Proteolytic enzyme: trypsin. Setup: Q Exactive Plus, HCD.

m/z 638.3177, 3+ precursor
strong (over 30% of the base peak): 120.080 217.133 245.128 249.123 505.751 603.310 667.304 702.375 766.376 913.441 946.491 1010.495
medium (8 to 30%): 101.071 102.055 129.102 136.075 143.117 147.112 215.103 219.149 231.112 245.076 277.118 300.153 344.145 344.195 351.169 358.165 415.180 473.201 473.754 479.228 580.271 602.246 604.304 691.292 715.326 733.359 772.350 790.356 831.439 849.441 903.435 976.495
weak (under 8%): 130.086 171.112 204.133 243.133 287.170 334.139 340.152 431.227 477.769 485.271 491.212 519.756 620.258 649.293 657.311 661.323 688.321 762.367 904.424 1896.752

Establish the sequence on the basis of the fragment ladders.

The precursor, m/z 638.3177 with charge state 3+, has neutral mass 1911.931 Da.

y series, read from the C-terminus, starting from water plus a proton (19.018):
y1 147.112: +128.094 = K
y2 204.133: +57.021 = G
y3 351.169: +147.036 = M(+15.99)
y4 479.228: +128.059 = Q
y5 580.271: +101.043 = T
y6 667.304: +87.033 = S
y7 766.376: +99.072 = V
y8 913.441: +147.065 = F
y9 1010.495: +97.054 = P
Subtract the last y ion from the whole peptide (MH+): 902.44 = a gap that this step does not resolve

b fragments, read from the N-terminus, starting with one proton (1.007):
b2 277.118: +276.111 = possibly E + F (order not shown)
b4 491.212: +214.094 = possibly D + V (order not shown)
b5 620.258: +129.046 = E
b7 790.356: +170.098 = possibly A + V, or G + L/I (order not shown)
b8 903.435: +113.079 = L/I

Sequence with mass gaps: [276.111][214.094]E[170.098]LPFVSTQM[Oxidation]GK. L stands for leucine or isoleucine, which have the same mass.

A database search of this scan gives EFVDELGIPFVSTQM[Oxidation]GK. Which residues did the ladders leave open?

276.111: EF, 276.111 by calculation
214.094: VD, 214.095 by calculation
170.098: LG, 170.106 by calculation
The peptide's calculated mass is 1911.929 Da.

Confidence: secure
Ion assignments: 101.071 imm(Q) | 102.055 a1 | 120.080 imm(F) | 129.102 y1-H2O | 130.086 y1-NH3 | 143.117 internal LG-CO | 147.112 y1 | 171.112 internal LG | 204.133 y2 | 215.103 internal VD | 217.133 internal PF-CO | 243.133 internal EL | 245.076 internal DE | 245.128 internal PF | 249.123 a2 | 277.118 b2 | 287.170 y3-CH4SO | 300.153 internal ELG | 334.139 y3-NH3 | 344.145 internal VDE | 344.195 internal PFV | 351.169 y3 | 415.180 internal DELG | 431.227 internal PFVS | 473.201 b4-H2O | 473.754 y9-CH4SO^2 | 479.228 y4 | 491.212 b4 | 505.751 y9^2 | 580.271 y5 | 602.246 b5-H2O | 603.310 y6-CH4SO | 620.258 b5 | 649.293 y6-H2O | 667.304 y6 | 702.375 y7-CH4SO | 715.326 b6-H2O | 762.367 a7 | 766.376 y7 | 772.350 b7-H2O | 790.356 b7 | 849.441 y8-CH4SO | 903.435 b8 | 913.441 y8 | 946.491 y9-CH4SO | 1010.495 y9